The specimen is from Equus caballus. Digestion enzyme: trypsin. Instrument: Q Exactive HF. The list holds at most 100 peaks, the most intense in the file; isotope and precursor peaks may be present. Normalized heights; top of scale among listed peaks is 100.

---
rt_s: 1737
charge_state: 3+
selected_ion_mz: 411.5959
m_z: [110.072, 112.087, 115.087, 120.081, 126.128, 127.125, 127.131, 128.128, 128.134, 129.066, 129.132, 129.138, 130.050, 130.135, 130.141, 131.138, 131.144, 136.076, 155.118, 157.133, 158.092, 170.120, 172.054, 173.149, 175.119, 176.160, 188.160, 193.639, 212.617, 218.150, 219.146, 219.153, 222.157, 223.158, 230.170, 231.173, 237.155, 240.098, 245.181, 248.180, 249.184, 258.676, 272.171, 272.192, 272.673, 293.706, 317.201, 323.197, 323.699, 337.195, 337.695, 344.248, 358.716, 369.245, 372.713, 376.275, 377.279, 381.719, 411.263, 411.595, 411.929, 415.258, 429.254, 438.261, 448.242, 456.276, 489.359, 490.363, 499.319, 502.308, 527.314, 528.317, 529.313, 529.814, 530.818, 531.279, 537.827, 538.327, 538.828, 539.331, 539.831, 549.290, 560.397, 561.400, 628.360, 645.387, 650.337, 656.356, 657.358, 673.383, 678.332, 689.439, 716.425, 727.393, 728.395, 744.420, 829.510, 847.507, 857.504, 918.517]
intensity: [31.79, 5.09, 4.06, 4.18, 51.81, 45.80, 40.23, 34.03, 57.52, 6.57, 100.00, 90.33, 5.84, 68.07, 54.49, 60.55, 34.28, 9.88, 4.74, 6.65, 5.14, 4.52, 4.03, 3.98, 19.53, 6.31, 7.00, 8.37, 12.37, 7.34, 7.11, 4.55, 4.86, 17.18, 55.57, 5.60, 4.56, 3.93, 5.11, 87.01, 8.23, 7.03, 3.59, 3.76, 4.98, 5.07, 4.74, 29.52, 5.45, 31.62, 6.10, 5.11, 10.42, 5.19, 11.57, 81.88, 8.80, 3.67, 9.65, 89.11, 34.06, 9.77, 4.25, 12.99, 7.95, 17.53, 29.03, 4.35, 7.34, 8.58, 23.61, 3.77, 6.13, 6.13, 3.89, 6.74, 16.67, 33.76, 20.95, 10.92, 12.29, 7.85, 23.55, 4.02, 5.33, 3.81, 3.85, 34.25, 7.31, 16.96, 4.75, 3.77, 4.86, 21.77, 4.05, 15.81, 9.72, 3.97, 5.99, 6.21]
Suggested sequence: [TMT6plex]-RSAEAIK[TMT6plex]
Probability correct: 99%
Could also be: none
Mods: a TMT 6/10/11-plex tag on the N-terminus and a TMT 6/10/11-plex tag on K7
Elemental formula: C48[13C]8H99N13[15N]2O15
Theoretical neutral mass: 1231.7654 Da
Precursor mass error: +0.4 ppm
Intensity explained: 69%
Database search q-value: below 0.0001
Interpreted peaks:
immonium R-NH3	112.087
reporter	126.128
reporter	127.125
reporter	127.131
reporter	128.128
reporter	128.134
reporter	129.132
reporter	129.138
reporter	130.135
reporter	130.141
reporter	131.138
reporter	131.144
b1(2+)	193.639
cleaved tag	230.170
cleaved tag+i	231.173
b2(2+)	237.155
y2(2+)	245.181
y3-NH3(2+)	272.192
b3(2+)	272.673
b4(2+)	337.195
b4(2+)+i	337.695
b5(2+)	372.713
y1	376.275
y1+i	377.279
precursor(3+)	411.595
precursor(3+)+i	411.929
b6(2+)	429.254
b2-NH3	456.276
y2	489.359
y2+i	490.363
b3-NH3	527.314
b3-NH3+i	528.317
y3	560.397
y3+i	561.400
a4	645.387
b4-NH3	656.356
b4-NH3+i	657.358
b4	673.383
y4	689.439
a5	716.425
b5-NH3	727.393
b5-NH3+i	728.395
b5	744.420
a6	829.510
y6	847.507
b6	857.504